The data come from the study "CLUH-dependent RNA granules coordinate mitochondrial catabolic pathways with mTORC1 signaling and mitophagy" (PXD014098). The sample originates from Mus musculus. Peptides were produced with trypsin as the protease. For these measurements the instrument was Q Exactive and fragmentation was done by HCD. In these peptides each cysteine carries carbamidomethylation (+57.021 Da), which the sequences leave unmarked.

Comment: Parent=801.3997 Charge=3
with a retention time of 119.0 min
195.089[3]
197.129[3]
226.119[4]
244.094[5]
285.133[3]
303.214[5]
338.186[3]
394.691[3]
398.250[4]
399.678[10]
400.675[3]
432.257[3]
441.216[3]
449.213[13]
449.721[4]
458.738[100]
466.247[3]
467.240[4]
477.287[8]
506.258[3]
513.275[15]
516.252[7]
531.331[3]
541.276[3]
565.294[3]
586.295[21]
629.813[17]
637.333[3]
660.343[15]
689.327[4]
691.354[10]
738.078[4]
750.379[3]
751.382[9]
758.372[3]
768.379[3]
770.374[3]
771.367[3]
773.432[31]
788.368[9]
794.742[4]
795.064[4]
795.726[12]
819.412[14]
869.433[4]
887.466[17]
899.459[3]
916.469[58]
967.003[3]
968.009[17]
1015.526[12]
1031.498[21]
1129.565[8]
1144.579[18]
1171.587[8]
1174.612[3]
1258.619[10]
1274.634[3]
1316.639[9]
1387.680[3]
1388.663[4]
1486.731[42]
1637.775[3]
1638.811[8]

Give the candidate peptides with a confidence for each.
1. RIQDFLNQNELDPQCVERK (secure, 99%)

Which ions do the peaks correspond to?
int. PQ: 226.119
int. QD: 244.094
y2: 303.214
b3: 398.250
y3: 432.257
y7^2: 458.738
b4: 513.275
y8^2: 516.252
y4: 531.331
b9^2: 565.294
b10^2: 629.813
b5: 660.343
y5: 691.354
y12^2: 758.372
b6: 773.432
precursor-NH3^3: 795.726
y6: 819.412
b7: 887.466
y7: 916.469
b8: 1015.526
y8: 1031.498
b9: 1129.565
y9: 1144.579
b10: 1258.619
y11: 1387.680
b12: 1486.731

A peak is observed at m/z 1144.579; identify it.
m/z 1144.579 is assigned as y9, that is, the last 9 residues (LDPQCVERK), charge 1+.

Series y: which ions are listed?
y2, y3, y4, y5, y6, y7, y8, y9, y11 and y12.

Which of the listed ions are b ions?
b3, b4, b5, b6, b7, b8, b9, b10 and b12.

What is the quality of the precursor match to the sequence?
Theory gives m/z 801.4009; the error is then -1.5 ppm.